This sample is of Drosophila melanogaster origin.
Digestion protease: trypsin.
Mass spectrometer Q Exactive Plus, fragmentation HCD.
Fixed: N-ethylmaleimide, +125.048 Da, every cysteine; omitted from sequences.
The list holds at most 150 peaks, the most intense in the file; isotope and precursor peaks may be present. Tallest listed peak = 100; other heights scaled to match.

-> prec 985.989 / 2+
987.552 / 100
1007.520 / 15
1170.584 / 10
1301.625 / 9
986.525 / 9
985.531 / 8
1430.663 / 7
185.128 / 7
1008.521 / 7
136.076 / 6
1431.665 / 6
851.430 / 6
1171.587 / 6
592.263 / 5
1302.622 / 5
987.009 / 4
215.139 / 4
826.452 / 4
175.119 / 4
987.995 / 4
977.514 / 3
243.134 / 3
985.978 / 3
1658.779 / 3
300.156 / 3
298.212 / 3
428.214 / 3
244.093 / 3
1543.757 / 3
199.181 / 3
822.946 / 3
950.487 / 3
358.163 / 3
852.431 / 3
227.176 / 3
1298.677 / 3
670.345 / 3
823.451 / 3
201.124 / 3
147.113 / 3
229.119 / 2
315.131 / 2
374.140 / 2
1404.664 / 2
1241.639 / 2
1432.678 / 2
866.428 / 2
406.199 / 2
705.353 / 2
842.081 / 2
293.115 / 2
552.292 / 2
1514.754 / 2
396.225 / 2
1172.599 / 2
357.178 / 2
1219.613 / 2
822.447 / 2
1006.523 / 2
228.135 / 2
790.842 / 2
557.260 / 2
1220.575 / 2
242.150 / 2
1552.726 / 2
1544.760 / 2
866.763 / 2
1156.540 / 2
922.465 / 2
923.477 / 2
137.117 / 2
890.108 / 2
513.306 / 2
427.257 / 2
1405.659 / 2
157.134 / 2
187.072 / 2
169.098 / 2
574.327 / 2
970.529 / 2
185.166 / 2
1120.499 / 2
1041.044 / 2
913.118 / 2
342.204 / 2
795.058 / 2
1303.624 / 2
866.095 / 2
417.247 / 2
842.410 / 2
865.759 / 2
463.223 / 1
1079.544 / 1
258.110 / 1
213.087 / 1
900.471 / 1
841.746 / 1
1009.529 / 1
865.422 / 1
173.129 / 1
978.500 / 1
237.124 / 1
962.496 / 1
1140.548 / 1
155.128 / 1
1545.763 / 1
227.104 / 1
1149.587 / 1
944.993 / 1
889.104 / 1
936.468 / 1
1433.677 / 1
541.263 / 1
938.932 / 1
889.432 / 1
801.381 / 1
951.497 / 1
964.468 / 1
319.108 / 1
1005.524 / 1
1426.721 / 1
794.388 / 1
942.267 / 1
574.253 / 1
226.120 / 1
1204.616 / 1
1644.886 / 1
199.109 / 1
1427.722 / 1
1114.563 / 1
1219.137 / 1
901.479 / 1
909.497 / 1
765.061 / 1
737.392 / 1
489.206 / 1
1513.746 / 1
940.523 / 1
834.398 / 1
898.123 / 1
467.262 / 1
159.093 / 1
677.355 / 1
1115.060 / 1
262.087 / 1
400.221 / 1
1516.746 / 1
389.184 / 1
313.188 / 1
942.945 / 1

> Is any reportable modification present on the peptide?
Yes, the peptide has a heavy SILAC label on R16.

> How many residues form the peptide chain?
The peptide has 16 residues.

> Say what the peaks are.
298.212 y2 +IR(+10); 427.257 y3 +E; 574.327 y4 +F; 737.392 y5 +Y; 851.430 y6 +N; 950.487 y7 +V; 1007.520 y8 +G; 1170.584 y9 +Y; 1301.625 y10 +M; 1430.663 y11 +E; 1543.757 y12 +L; 1658.779 y13 +D; 185.128 b2 +IA; 313.188 b3 +Q; 428.214 b4 +D; 670.345 b6 +LE; 801.381 b7 +M; 834.398 y6-NH3; 157.134 a2; 400.221 a4; 985.978 precursor^2+; 315.131 int. AQD; 357.178 int. QDL; 358.163 int. DLE; 136.076 imm(Y); 852.431 y6 isotope; 951.497 y7 isotope; 1008.521 y8 isotope; 1009.529 y8 2nd isotope; 1171.587 y9 isotope; 1172.599 y9 2nd isotope; 1302.622 y10 isotope; 1303.624 y10 2nd isotope; 1431.665 y11 isotope; 1432.678 y11 2nd isotope; 1433.677 y11 3rd isotope; 1544.760 y12 isotope; 1545.763 y12 2nd isotope

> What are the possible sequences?
IAQDLEMYGVNYFEIR(+10) (99%)